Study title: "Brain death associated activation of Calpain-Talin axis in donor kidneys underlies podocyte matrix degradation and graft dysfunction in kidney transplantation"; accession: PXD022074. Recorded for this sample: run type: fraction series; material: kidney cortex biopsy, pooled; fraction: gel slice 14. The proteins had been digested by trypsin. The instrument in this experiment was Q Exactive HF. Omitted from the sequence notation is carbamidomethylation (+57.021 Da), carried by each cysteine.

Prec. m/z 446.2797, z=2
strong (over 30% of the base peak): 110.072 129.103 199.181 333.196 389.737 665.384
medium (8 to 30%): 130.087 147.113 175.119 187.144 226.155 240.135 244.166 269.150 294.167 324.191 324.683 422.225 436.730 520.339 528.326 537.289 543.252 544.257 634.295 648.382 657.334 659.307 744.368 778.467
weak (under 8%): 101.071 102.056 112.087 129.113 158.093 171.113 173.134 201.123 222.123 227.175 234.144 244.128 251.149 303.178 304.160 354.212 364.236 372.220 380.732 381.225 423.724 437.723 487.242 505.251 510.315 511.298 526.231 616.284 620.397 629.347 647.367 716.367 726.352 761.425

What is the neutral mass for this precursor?
Take the m/z, subtract 1.00728, multiply what remains by 2, and you get 890.545 Da.

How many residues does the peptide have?
Residue count: 7.

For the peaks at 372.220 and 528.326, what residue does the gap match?
With a residue mass of 156.101, arginine (R) matches the gap of 156.106.

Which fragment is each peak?
y1 +K 147.113
y2 +P 244.166
y3 +Q 372.220
y4 +R 528.326
y5 +H 665.384
y5^2 333.196
y6 +L 778.467
y6^2 389.737
b2 +LL 227.175
b3 +H 364.236
b4 +R 520.339
y1-H2O 129.103
y1-NH3 130.087
y2-H2O 226.155
y3-H2O 354.212
y4-H2O 510.315
y4-NH3 511.298
y5-NH3^2 324.683
y6-NH3^2 381.225
a2 199.181
internal LH 251.149
internal HR 294.167
internal HRQ 422.225
Imm-Q 101.071
Imm-H 110.072
Imm-R-NH3 112.087
Imm-R 129.113

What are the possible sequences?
{"LLHRQPK": "very strong"}

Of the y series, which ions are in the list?
y1, y2, y3, y4, y5 and y6.

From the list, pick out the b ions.
b2, b3 and b4.

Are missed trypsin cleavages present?
1 skipped, after R4.